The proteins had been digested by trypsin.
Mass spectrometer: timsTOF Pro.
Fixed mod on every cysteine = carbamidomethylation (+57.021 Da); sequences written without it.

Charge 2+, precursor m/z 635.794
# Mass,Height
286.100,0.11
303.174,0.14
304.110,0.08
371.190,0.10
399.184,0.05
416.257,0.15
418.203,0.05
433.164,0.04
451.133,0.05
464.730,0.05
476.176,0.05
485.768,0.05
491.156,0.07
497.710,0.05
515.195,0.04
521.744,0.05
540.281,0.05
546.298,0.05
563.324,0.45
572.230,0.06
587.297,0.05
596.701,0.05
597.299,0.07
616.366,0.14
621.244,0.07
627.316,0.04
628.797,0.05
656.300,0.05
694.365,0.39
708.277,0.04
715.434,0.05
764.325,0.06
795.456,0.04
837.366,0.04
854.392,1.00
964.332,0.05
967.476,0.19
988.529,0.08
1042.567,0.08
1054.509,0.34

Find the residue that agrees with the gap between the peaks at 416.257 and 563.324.
A residue mass of 147.068, that of phenylalanine (F), matches the observed gap of 147.067.

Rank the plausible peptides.
#1 TDSICMFLQR - high

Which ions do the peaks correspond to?
303.174 = y2, 416.257 = y3, 563.324 = y4, 694.365 = y5, 854.392 = y6, 967.476 = y7, 1054.509 = y8, 304.110 = b3, 546.298 = y4-NH3, 837.366 = y6-NH3, 286.100 = b3-H2O, 399.184 = b4-H2O, 476.176 = int. DSIC

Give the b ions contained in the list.
b3.

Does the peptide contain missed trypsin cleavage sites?
It has none.

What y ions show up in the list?
y2, y3, y4, y5, y6, y7 and y8.

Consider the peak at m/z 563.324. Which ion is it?
The ion observed at m/z 563.324 is y4. It represents the last 4 residues (FLQR), charge 1+.